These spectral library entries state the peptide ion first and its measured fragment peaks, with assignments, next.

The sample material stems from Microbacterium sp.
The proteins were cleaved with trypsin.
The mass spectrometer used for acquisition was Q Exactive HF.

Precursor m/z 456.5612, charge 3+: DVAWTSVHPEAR
110.072 = 10 <H immonium> / 120.081 = 27 / 159.092 = 16 <W immonium> / 173.664 = 8 /
175.119 = 13 <y1+> / 187.107 = 100 <a2+> / 212.796 = 14 / 215.102 = 28 <b2+> /
230.128 = 9 / 246.158 = 10 <y2+> / 472.252 = 27 <y4+> / 505.257 = 11 /
609.312 = 9 <y5+> / 896.452 = 13 <y8+>
Certainty: 99%

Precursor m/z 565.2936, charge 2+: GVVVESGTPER
86.097 = 30 / 129.102 = 45 <a2+> / 157.097 = 47 <b2+> / 171.149 = 19 <int VV-CO> /
175.119 = 13 <y1+> / 199.144 = 12 <int VV> / 207.866 = 10 / 211.143 = 28 /
213.503 = 13 / 246.156 = 10 / 256.165 = 79 <b3+> / 646.315 = 57 <y6+> /
775.356 = 100 <y7+> / 874.430 = 70 <y8+>
Certainty: 90%